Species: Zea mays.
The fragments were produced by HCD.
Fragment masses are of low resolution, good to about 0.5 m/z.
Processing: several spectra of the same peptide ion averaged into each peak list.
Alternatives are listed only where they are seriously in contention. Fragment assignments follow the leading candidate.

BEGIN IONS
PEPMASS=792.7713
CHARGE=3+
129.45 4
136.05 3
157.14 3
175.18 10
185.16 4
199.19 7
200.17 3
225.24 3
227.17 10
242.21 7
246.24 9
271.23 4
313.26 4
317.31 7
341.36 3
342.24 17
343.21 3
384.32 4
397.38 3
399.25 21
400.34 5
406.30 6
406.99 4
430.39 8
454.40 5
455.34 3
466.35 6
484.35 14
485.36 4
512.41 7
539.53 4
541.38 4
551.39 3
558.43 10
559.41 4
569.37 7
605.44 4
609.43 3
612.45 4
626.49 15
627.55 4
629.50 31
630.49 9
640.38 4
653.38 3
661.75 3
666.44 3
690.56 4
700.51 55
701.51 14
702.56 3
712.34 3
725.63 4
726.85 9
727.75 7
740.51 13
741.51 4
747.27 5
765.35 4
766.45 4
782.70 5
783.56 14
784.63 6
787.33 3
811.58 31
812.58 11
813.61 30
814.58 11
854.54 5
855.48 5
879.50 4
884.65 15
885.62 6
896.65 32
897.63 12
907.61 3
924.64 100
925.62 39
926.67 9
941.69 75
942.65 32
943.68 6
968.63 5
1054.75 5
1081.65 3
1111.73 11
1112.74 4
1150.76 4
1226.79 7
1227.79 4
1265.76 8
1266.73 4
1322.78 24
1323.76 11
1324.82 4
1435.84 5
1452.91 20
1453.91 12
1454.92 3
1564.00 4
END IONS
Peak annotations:
- y1 +R, 175.18
- y2 +A, 246.24
- y3 +A, 317.31
- y4 +L, 430.39
- y5 +Q, 558.43
- y6 +A, 629.50
- y7 +A, 700.51
- y8 +I, 813.61
- y9 +A, 884.65
- y10 +G, 941.69
- y11 +I, 1054.75
- y12 +G, 1111.73
- y13 +D, 1226.79
- y15 +PE, 1452.91
- y15^2+, 726.85
- b3 +RLA, 341.36
- b4 +L, 454.40
- b6 +GD, 626.49
- b7 +N, 740.51
- b8 +A, 811.58
- b8^2+, 406.30
- b9 +L, 924.64
- b11 +PE, 1150.76
- b12 +D, 1265.76
- b13 +G, 1322.78
- b14 +I, 1435.84
- b16 +GA, 1564.00
- b16^2+, 782.70
- y5-17, 541.38
- y6-17, 612.45
- b6-17, 609.43
- b9-17, 907.61
- a2, 242.21
- a9, 896.65
- y16^2+ or a8, 783.56
- y5 13C, 559.41
- b6 13C, 627.55
- y6 13C, 630.49
- y7 13C, 701.51
- b7 13C, 741.51
- b8 13C, 812.58
- y8 13C, 814.58
- y9 13C, 885.62
- b9 13C, 925.62
- y10 13C, 942.65
- y12 13C, 1112.74
- y13 13C, 1227.79
- b12 13C, 1266.73
- b13 13C, 1323.76
- y15 13C, 1453.91
Best candidate: RLALGDNALPEDGIGAIAAQLAAR (0.99)
Modified residues: none; Calculated mass: 2375.2921 Da; Explained intensity: 74%; Cleavages seen: 19 of 23; Order not fixed by the main ion series: R1-A3, G5-D6, P10-E11